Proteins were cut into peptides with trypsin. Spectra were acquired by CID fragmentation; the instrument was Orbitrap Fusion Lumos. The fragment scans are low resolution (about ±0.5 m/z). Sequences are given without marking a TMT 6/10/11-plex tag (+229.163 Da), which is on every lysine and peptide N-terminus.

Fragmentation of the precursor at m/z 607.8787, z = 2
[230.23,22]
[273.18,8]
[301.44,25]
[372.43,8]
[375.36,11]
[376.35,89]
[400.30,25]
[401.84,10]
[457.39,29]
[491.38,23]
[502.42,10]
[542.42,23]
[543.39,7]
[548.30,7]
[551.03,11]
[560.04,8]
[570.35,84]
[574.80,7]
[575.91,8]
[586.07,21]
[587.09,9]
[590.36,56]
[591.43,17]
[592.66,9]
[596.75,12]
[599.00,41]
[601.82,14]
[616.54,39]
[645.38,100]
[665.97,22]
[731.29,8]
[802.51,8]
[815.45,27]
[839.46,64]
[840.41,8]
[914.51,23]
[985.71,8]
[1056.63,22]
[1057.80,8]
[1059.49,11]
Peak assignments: y1 376.35, y2 491.38, y3 548.30, y4 645.38, y6 815.45, y7 914.51, b2 400.30, b3 457.39, b4 570.35, b7 839.46, a1 273.18, a2 372.43, a4 542.42, p-H2O++ 599.00, b7 isotope 840.41
Candidate: AVGLPGDK, confident, 99%
Modified residues: only the fixed ones | Molecular formula: C49[13C]8H97N11[15N]2O15 | Calculated monoisotopic mass: 1213.7436 Da | Bond coverage: 7 of 7 | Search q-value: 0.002 | Neutral mass: 1213.743 Da | Order not shown by the fragments: none